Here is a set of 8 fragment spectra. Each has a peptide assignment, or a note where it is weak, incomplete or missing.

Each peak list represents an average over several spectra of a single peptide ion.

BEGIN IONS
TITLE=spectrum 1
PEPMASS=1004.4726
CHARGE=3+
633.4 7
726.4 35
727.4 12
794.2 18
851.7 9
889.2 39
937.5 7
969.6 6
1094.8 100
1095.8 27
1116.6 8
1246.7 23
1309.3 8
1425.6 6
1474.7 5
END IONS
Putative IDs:
* IAYHGDS(ph)PILYDINILEENKNENEK (prob. 55%)
* another sequence or form (prob. 45%)
Assignments: 633.4 y5; 726.4 b7-H3PO4; 727.4 b7-H3PO4 isotope; 794.2 y13++; 851.7 y14++; 889.2 y22+++; 1094.8 y18++; 1116.6 y9-NH3; 1246.7 y10; 1425.6 b12

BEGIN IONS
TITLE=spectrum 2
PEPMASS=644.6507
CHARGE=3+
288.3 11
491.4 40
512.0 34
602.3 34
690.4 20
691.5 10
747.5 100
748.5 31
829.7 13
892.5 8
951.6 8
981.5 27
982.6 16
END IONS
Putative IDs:
* KRLS(ph)VSAEAYGDWNKK (prob. 45%)
* KRLSVS(ph)AEAYGDWNKK (prob. 45%)
Assignments, assuming the first: 288.3 y4++; 491.4 y8++; 512.0 b9++; 602.3 y15+++; 690.4 y5; 691.5 y5 isotope; 747.5 y6; 748.5 y6 isotope; 829.7 b14++; 892.5 y7-H2O; 951.6 b8; 981.5 y8; 982.6 y8 isotope

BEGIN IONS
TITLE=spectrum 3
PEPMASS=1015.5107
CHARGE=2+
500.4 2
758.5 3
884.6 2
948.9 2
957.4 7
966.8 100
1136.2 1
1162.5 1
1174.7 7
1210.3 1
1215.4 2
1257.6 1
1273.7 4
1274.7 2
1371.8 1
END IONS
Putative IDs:
* GVTC(cam)IKVGS(ph)FQGTDIVIR (prob. 85%)
* another sequence or form (prob. 15%)
Backbone bonds with an ion: 3 of 17
Assignments: 500.4 y4; 758.5 b7; 966.8 precursor-H3PO4++; 1174.7 y11-H3PO4; 1257.6 b11; 1273.7 y12-H3PO4; 1274.7 y12-H3PO4 isotope

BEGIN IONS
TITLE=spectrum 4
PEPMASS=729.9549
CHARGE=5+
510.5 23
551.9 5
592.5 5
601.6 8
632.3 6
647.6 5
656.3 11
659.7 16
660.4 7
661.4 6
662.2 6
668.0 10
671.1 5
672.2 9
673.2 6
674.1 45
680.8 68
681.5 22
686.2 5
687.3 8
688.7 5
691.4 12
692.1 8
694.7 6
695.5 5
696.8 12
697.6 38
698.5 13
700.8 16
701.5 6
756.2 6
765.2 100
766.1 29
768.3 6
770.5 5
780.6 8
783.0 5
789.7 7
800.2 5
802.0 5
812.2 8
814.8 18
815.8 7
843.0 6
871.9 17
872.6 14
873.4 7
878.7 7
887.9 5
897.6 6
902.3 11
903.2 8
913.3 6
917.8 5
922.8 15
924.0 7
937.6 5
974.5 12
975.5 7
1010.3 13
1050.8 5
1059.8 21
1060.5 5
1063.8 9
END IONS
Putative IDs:
* HGESTWNKENKFTGWTDVPLSEKGEEEAIAAGK (prob. 90%)
Backbone bonds with an ion: 7 of 32
Assignments: 659.7 y7; 674.1 b17+++; 696.8 y20+++; 765.2 y15++; 814.8 y16++; 902.3 b15++; 917.8 y9; 922.8 y18++; 974.5 y10; 975.5 y10 isotope; 1010.3 b17++; 1059.8 b18++

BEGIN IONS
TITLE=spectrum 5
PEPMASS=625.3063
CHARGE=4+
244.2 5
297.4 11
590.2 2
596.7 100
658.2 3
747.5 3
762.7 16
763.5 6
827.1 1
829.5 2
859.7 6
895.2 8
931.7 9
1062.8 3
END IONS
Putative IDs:
* EGKNPIAAVTHNRS(ph)DLDNEIPK (prob. 35%)
* EGKNPIAAVT(ph)HNRSDLDNEIPK (prob. 20%)
* another sequence or form (prob. 45%)
Assignments, assuming the first: 244.2 y2; 297.4 b3-H2O; 596.7 y15+++; 658.2 y18-H3PO4+++; 859.7 y14++; 895.2 y15++; 1062.8 b19-H2O++

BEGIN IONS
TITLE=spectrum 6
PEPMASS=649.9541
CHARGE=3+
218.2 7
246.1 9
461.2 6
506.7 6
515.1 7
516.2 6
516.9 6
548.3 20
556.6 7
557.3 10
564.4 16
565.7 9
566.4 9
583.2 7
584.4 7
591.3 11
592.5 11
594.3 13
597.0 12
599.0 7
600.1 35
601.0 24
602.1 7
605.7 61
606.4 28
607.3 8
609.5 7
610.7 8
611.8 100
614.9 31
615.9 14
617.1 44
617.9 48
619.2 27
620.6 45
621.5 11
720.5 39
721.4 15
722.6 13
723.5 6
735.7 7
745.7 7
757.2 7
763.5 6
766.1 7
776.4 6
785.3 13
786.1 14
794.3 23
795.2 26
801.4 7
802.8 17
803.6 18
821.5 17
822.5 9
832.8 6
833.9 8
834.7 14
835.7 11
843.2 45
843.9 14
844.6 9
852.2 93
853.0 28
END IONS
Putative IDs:
* NMDGSKS(ph)VNNTTASNISK (prob. 70%)
* NMDGS(ph)KSVNNTTASNISK (prob. 30%)
Assignments, assuming the first: 218.2 a2; 246.1 b2; 461.2 y4; 548.3 y5; 564.4 b10++; 565.7 b11-H3PO4++ or y11-H2O++; 605.7 b11-H2O++; 609.5 y12-H3PO4++; 614.9 b11++; 619.2 y6; 720.5 y7; 721.4 y7 isotope; 766.1 y14++; 794.3 y15++; 821.5 y8; 822.5 y8 isotope; 852.2 y16++

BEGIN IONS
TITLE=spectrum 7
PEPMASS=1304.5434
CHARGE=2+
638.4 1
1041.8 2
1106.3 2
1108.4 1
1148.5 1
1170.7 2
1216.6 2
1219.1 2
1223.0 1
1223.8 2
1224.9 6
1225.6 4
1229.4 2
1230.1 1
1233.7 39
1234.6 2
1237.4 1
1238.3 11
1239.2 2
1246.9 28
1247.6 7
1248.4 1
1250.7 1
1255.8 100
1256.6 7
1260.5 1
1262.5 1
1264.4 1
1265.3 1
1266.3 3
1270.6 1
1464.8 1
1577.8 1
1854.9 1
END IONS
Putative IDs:
* TS(ph)EENINYNSNNSNENSVQDKK (prob. 55%)
* T(ph)SEENINYNSNNSNENSVQDKK (prob. 35%)
Assignments, assuming the first: 1041.8 y18++; 1106.3 y19++; 1148.5 y10; 1170.7 y20++; 1248.4 b11-H3PO4; 1255.8 precursor-H3PO4++

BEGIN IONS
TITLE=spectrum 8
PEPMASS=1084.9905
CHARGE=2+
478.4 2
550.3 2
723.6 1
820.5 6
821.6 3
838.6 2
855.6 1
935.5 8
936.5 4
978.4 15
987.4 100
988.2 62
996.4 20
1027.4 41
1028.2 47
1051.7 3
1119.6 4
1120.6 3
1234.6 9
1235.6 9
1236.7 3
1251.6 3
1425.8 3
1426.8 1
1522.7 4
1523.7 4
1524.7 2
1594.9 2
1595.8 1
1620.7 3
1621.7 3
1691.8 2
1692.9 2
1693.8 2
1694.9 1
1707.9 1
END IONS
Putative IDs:
* NHILAPTQEDDS(ph)IKS(ph)KGR (prob. 85%)
* another sequence or form (prob. 15%)
Backbone bonds with an ion: 5 of 17
Assignments: 478.4 b4; 935.5 y7; 936.5 y7 isotope; 1028.2 y17++; 1119.6 b10; 1120.6 b10 isotope; 1234.6 b11; 1235.6 b11 isotope; 1425.8 y12-H3PO4; 1426.8 y12-H3PO4 isotope; 1522.7 y13-H3PO4; 1620.7 y13; 1621.7 y13 isotope; 1691.8 y14; 1692.9 y14 isotope

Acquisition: The sample was taken from Plasmodium falciparum. The spectra were recorded with CID fragmentation. Fragment masses are of low resolution, good to about 0.5 m/z.